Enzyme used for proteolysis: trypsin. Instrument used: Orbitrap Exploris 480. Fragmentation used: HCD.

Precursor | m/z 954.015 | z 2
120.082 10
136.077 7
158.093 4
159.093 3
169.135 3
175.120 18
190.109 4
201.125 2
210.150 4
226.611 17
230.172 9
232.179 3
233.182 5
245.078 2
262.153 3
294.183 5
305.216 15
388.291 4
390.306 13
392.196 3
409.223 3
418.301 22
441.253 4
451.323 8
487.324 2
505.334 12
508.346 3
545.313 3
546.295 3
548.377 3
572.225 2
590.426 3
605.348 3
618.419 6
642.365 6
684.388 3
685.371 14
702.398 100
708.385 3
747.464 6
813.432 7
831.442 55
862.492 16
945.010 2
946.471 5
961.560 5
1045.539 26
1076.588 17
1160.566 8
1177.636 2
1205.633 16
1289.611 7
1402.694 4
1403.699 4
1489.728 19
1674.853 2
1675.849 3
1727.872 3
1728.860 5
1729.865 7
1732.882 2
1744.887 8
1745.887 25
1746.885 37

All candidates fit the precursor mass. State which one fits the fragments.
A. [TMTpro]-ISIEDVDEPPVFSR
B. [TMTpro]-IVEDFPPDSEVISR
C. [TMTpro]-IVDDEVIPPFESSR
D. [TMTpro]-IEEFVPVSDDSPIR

The answer is A.

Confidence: 99%
Assignments: imm F 120.082, y1-NH3 158.093, y1 175.120, internal SI 201.125, internal ED 245.078, y2 262.153, internal PPV 294.183, cleaved tag 305.216, a1 390.306, y3-NH3 392.196, y3 409.223, b1 418.301, internal PPVF 441.253, b2-H2O 487.324, b2 505.334, a3 590.426, y5 605.348, b3 618.419, y6-H2O 684.388, y6-NH3 685.371, y6 702.398, b4 747.464, y7-H2O 813.432, y7 831.442, b5 862.492, p-H2O^2+ 945.010, y8 946.471, b6 961.560, y9 1045.539, b7 1076.588, y10 1160.566, a8 1177.636, b8 1205.633, y11 1289.611, y12 1402.694, y12 iso1 1403.699, y13 1489.728